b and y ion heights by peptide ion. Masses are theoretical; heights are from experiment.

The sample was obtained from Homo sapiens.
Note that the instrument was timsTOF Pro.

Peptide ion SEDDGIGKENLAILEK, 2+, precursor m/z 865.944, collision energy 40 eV
{217.0819, 0.98} "b2"
{276.1554, 0.74} "y2"
{332.1088, 0.45} "b3"
{389.2395, 0.89} "y3"
{447.1358, 0.81} "b4"
{502.3235, 0.23} "y4"
{504.1573, 0.70} "b5"
{573.3607, 0.53} "y5"
{617.2413, 1.00} "b6"
{674.2628, 0.40} "b7"
{802.3577, 0.25} "b8"
{929.5302, 0.51} "y8"
{931.4003, 0.62} "b9"
{1045.4432, 0.47} "b10"
{1057.6252, 0.62} "y9"
{1114.6466, 0.42} "y10"
{1158.5273, 0.87} "b11"
{1229.5645, 0.19} "b12"

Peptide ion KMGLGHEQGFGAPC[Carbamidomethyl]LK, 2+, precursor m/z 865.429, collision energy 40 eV
{260.1427, 0.14} "b2"
{260.1969, 0.47} "y2"
{317.1642, 0.24} "b3"
{420.2275, 0.99} "y3"
{430.2483, 0.41} "b4"
{487.2697, 0.58} "b5"
{517.2803, 1.00} "y4"
{588.3174, 0.76} "y5"
{624.3286, 0.42} "b6"
{645.3389, 0.94} "y6"
{753.3712, 0.51} "b7"
{792.4073, 0.13} "y7"
{849.4287, 0.53} "y8"
{938.4513, 0.45} "b9"
{977.4873, 0.52} "y9"
{1085.5197, 0.68} "b10"
{1106.5299, 0.35} "y10"
{1213.5782, 0.51} "b12"
{1243.5889, 0.45} "y11"
{1300.6102, 0.39} "y12"

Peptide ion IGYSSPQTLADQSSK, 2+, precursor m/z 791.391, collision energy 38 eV
{321.1768, 1.00} "y3"
{334.1761, 0.29} "b3"
{421.2082, 0.31} "b4"
{449.2354, 0.69} "y4"
{508.2402, 0.90} "b5"
{564.2624, 0.64} "y5"
{605.2930, 0.50} "b6"
{635.2995, 0.70} "y6"
{733.3515, 0.24} "b7"
{748.3835, 0.53} "y7"
{834.3992, 0.28} "b8"
{849.4312, 0.30} "y8"
{977.4898, 0.87} "y9"
{1074.5426, 0.98} "y10"
{1161.5746, 0.36} "y11"
{1248.6067, 0.81} "y12"

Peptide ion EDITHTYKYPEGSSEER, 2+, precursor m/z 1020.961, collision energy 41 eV
{304.1616, 0.54} "y2"
{459.2086, 1.00} "b4"
{596.2675, 0.96} "b5"
{664.2897, 0.24} "y6"
{697.3151, 0.78} "b6"
{860.3785, 0.80} "b7"
{890.3850, 1.00} "y8"
{1053.4484, 0.84} "y9"
{1151.5367, 0.56} "b9"
{1181.5433, 0.56} "y10"
{1344.6067, 0.20} "y11"
{1445.6543, 0.96} "y12"